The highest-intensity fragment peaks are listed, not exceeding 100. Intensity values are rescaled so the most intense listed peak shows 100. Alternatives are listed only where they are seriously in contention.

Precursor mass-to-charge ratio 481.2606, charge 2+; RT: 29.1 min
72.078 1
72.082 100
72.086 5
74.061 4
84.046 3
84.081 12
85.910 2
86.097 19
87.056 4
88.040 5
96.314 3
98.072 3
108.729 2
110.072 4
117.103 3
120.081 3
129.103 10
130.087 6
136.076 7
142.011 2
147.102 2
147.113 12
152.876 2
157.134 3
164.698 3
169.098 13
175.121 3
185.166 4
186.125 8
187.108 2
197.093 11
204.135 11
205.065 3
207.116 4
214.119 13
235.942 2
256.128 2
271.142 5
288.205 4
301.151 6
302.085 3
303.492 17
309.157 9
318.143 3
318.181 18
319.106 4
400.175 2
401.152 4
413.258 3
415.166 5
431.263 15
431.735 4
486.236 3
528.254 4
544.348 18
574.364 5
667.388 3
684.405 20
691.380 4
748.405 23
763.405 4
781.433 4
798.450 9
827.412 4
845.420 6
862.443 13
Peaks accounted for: 72.08 = imm. V, 84.08 = imm. K-17, 86.10 = imm. L/I, 87.06 = imm. N, 129.10 = y1-18, 130.09 = y1-17, 147.11 = y1, 186.13 = a2, 187.11 = y2-17, 197.09 = b2-17, 204.14 = y2, 205.07 = int GM[+15.9949], 214.12 = b2, 271.14 = b3, 301.15 = y3-17, 318.18 = y3, 319.11 = int NGM[+15.9949], 401.15 = b4-17, 431.26 = y4, 544.35 = y5, 684.41 = y7-64, 691.38 = y6, 748.41 = y7, 798.45 = y8-64, 845.42 = y8-17, 862.44 = y8
Putative peptide: VNGM[+15.9949]LLNGK - 0.99
Mods: oxidation on M4; Monoisotopic mass: 960.5063 Da; Precursor mass error: +0.4 ppm; Bonds covered: 8 of 8; From protein: Polyadenylate-binding protein (pAbp, P21187); Location: 150-158; Organism: Drosophila melanogaster; Precursor neutral mass: 960.507 Da; Order not fixed by the main ion series: none

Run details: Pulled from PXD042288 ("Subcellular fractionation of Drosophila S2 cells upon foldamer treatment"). The material is from Drosophila melanogaster. The study examines how synthetic foldamers that mimic double-stranded DNA affect the chromatin-bound proteome, with a focus on interference with the origin recognition complex. Drosophila cells were grown with 10 µM foldamer or without foldamer for 48 h, then separated into subcellular fractions for proteomic comparison. Sample conditions: material: cultured cells; medium: Schneider's Drosophila medium; time: 48 h. Digested with trypsin. How were the spectra acquired? On Q Exactive HF, using HCD.